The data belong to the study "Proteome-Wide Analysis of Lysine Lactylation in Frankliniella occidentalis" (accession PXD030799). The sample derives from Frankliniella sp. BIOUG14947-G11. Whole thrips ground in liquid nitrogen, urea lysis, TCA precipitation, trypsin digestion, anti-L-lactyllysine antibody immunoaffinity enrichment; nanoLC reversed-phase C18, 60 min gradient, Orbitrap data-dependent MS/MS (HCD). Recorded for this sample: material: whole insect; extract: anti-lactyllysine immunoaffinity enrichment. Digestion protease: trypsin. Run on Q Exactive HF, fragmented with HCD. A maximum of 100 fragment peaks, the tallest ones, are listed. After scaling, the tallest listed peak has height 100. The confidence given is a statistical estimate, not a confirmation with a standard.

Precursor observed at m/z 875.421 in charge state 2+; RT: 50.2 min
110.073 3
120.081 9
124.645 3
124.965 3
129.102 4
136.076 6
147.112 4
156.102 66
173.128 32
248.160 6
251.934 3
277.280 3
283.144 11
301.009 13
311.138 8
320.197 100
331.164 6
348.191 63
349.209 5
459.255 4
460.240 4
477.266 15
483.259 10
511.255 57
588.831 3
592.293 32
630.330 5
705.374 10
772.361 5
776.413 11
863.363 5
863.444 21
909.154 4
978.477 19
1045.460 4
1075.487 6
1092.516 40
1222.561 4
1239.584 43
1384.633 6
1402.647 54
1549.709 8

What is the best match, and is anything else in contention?
1) K(lac)FYFNDSAIDQTTK: 0.90

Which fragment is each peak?
320.197 = a2+ | 348.191 = b2+ | 511.255 = b3+ | 1402.647 = y12+ | 1239.584 = y11+ | 1092.516 = y10+ | 592.293 = y5+ | 173.128 = a1+ | 863.444 = y8+ | 978.477 = y9+ | 477.266 = y4+ | 283.144 = internal FY-CO | 776.413 = y7+ | 483.259 = a3+ | 705.374 = y6+ | 120.081 = imm F | 311.138 = internal FY | 1549.709 = y13+ | 331.164 = b2-NH3+ | 1075.487 = y10-NH3+ | 248.160 = y2+ | 1384.633 = y12-H2O+ | 136.076 = imm Y | 349.209 = y3+ | 772.361 = b5+ | 460.240 = y4-NH3+ | 1222.561 = y11-NH3+ | 147.112 = y1+ | 129.102 = y1-H2O+ | 459.255 = y4-H2O+ | 1045.460 = b8+